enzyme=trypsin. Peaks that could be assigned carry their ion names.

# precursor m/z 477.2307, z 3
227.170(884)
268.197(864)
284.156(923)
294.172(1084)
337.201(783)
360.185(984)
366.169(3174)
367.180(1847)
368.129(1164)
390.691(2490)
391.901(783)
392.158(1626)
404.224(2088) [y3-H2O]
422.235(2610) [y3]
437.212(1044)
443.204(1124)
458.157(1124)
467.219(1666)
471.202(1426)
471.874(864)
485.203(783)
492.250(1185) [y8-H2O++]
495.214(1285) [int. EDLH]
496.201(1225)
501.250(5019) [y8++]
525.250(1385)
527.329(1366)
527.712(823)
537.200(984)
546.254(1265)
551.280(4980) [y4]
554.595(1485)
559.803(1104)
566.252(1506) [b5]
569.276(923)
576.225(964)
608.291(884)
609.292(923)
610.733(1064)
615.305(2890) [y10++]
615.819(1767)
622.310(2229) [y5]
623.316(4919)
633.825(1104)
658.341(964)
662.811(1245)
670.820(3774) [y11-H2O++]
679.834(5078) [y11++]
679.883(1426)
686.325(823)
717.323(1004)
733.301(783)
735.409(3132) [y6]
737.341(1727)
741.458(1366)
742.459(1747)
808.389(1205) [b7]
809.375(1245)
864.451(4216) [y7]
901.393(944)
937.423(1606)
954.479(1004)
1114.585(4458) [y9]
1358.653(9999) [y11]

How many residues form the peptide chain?
Residue count: 12.

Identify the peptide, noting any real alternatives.
AEDLHELAEQFK
Estimated confidence: very strong, 99%
Could also be: nothing close

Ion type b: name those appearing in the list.
b5 and b7.

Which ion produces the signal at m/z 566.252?
The peak at m/z 566.252 belongs to b5, i.e. the first 5 residues (AEDLH), charge 1+.

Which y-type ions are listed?
y3, y4, y5, y6, y7, y8, y9, y10 and y11.